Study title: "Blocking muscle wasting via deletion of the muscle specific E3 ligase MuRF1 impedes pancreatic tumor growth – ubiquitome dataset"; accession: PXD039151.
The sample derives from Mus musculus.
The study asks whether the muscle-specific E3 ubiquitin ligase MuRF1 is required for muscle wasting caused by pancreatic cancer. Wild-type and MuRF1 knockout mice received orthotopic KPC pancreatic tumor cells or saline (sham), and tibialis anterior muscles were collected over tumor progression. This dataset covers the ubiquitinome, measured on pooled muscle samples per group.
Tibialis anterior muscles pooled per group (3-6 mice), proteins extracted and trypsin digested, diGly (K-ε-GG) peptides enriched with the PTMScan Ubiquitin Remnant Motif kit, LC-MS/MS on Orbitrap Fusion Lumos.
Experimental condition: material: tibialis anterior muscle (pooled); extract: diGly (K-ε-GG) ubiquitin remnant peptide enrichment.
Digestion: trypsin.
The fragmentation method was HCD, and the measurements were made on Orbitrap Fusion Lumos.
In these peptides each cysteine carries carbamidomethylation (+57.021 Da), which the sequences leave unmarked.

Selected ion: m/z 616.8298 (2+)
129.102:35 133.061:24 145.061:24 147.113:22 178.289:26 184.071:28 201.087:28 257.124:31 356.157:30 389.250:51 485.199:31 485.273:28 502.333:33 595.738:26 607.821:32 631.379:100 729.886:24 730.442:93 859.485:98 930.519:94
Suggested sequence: GSGTAEVELK(+114.04)K - 0.95
Monoisotopic mass: 1231.6408 Da
Share of listed intensity explained: 85%
Bonds covered: 8 of 10
Protein match: Pyruvate kinase PKM (Pkm, P52480)
Organism: Mus musculus
Order not shown by the fragments: G1-S2, G3-T4
Matched peaks: y1 147.11, y2 389.25, y3 502.33, y4 631.38, y5 730.44, y6 859.49, y7 930.52, b2 145.06, y1-H2O 129.10, b3-H2O 184.07, b5-H2O 356.16, b6-H2O 485.20, prec-H2O²⁺ 607.82, AE internal 201.09, ELK(+114.04) internal 485.27